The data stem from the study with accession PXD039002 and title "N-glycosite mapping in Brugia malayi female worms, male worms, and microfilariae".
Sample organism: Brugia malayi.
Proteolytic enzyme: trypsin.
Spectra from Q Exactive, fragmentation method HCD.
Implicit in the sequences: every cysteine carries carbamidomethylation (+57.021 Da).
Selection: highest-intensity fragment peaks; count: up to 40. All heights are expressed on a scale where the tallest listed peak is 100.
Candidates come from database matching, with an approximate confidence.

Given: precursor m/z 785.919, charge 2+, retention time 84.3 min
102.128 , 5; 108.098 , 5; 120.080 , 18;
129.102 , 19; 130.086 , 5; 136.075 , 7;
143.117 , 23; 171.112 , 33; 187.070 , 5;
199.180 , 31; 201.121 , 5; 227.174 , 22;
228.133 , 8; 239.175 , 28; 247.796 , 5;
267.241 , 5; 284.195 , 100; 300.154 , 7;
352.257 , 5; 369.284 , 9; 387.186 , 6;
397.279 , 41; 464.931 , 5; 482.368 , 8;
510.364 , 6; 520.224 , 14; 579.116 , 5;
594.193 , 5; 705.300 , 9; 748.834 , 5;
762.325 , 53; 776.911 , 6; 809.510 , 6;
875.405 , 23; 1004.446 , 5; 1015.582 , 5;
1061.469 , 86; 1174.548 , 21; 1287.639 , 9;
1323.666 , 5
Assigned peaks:
y4	520.224
y6 +GQ	705.300
y7 +G	762.325
y8 +I	875.405
y9 +E	1004.446
y10 +G	1061.469
y11 +I	1174.548
y12 +L	1287.639
b2 +GI	171.112
b3 +I	284.195
b4 +L	397.279
b5 +I	510.364
b8 +GEI	809.510
y1-H2O	129.102
y1-NH3	130.086
y3-H2O	387.186
a2	143.117
a4	369.284
a5	482.368
p-H2O(2+)	776.911
int GE	187.070
int II-CO	199.180
int II	227.174
int IGG	228.133
int IGE	300.154
Peptide call: GIILIGEIGGQDEEK
Confidence: secure
Molecular formula: C68H115N17O25; Backbone bonds with an ion: 9 of 14; Protein match: Succinate--CoA ligase [ADP/GDP-forming] subunit alpha, mitochondrial (Bm13824, A0A1I9GBB4); Position in protein: 289-303; Organism: Brugia malayi; Order taken from the database: G1-I2, G10-Q11, D12-K15